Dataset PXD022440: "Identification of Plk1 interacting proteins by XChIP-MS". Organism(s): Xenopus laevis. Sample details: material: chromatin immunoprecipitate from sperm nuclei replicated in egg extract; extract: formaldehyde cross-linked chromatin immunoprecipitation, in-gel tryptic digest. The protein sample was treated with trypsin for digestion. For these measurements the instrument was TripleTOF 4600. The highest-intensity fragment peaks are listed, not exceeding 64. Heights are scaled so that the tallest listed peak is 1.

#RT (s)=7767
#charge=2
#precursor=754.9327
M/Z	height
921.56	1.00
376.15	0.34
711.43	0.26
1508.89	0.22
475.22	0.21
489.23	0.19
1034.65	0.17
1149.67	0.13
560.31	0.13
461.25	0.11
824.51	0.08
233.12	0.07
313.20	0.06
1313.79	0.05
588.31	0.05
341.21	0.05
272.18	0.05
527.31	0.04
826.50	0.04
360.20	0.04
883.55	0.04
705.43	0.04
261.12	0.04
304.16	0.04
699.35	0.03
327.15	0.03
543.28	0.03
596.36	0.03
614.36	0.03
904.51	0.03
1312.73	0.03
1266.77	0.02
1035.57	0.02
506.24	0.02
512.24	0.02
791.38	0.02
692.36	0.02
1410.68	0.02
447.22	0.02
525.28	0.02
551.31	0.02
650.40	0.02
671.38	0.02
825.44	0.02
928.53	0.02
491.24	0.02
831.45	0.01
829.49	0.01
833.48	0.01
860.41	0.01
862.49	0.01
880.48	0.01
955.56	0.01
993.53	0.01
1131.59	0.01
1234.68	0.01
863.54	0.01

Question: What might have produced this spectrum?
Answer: VPYDLPLPSGVVPR
Confidence: very strong

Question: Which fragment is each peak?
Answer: 614.36 (y6+), 711.43 (y7+), 824.51 (y8+), 921.56 (y9+), 1034.65 (y10+), 1149.67 (y11+), 1312.73 (y12+), 360.20 (b3+), 475.22 (b4+), 588.31 (b5+), 596.36 (y6-H2O+), 904.51 (y9-NH3+), 560.31 (a5+)

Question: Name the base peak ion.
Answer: The peak at m/z 921.56 is the ion y9+, which here means the last 9 residues (PLPSGVVPR), charge 1+.

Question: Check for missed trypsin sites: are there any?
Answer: There are none.

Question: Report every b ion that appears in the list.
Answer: b3, b4 and b5.

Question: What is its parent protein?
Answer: Galectin (lgals3.L, Q7ZSY1), residues 127 to 140.